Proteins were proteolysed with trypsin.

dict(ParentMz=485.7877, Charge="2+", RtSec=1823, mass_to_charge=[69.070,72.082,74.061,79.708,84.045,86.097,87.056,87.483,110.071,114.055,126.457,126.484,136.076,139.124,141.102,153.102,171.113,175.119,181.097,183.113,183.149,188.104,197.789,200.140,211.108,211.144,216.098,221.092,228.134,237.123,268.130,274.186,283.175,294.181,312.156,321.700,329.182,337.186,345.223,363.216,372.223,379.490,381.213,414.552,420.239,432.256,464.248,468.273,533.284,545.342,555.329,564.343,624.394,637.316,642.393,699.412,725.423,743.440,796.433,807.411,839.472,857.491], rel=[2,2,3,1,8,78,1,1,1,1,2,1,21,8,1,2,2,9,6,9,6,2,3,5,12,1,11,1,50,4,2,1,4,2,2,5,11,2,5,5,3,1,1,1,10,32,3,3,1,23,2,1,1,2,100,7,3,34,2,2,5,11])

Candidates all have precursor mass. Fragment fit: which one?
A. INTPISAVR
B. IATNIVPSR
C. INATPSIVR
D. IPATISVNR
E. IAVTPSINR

Selected: A, INTPISAVR.

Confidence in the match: near certain
Assigned peaks: 72.08 (imm. V); 74.06 (imm. T); 86.10 (imm. L/I); 87.06 (imm. N); 171.11 (int(AV)); 175.12 (y1); 183.15 (int(PI-CO)); 188.10 (int(NT-CO)); 200.14 (a2); 211.11 (b2-NH3); 211.14 (int(PI)); 216.10 (int(NT)); 228.13 (b2); 274.19 (y2); 312.16 (b3-NH3); 321.70 (y6(2+)); 329.18 (b3); 345.22 (y3); 363.22 (y7-H2O(2+)); 372.22 (y7(2+)); 420.24 (y8-H2O(2+)); 432.26 (y4); 545.34 (y5); 642.39 (y6); 725.42 (y7-H2O); 743.44 (y7); 839.47 (y8-H2O); 857.49 (y8)